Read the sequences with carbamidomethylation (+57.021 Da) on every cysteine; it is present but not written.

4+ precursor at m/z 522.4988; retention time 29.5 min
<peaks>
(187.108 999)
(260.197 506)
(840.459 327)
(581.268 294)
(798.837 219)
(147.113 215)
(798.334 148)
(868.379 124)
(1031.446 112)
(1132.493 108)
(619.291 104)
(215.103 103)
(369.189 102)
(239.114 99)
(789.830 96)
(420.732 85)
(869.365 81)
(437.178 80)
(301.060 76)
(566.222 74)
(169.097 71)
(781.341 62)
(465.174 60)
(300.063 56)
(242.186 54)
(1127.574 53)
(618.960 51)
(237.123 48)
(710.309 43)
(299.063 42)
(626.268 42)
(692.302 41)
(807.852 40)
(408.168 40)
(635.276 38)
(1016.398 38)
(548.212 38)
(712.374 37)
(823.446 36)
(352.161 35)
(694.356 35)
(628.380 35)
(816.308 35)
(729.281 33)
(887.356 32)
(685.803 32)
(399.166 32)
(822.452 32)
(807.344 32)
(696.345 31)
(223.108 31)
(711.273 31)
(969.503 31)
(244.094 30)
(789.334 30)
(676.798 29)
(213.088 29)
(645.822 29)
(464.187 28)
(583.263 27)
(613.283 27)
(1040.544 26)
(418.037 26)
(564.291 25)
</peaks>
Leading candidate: DVQDTHTYSAEPDRPDIK
Match confidence: 99%
PTMs: none; Chemical formula: C88H135N25O34; Precursor mass error: +2.8 ppm; Intensity explained: 56%; Bond coverage: 10 of 17; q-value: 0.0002; Observed mass: 2085.966 Da
Labelled peaks:
147.113,y(1)
187.108,a(2)
213.088,int PD
215.103,b(2)
239.114,int TH
242.186,y(2)-H2O
244.094,int QD
260.197,y(2)
369.189,int PDR
420.732,y(7)++
564.291,y(10)++
581.268,int PDRPD
628.380,y(5)
645.822,y(11)++
694.356,int PDRPDI
696.345,y(12)++
822.452,y(7)-H2O
840.459,y(7)
969.503,y(8)
1040.544,y(9)
1127.574,y(10)

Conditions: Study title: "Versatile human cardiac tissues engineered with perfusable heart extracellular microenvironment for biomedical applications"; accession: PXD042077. Source organism: Sus scrofa domesticus. The sample: material: decellularized heart extracellular matrix hydrogel. The proteins were cleaved with trypsin. Fragmentation by HCD; spectra measured on Q Exactive HF.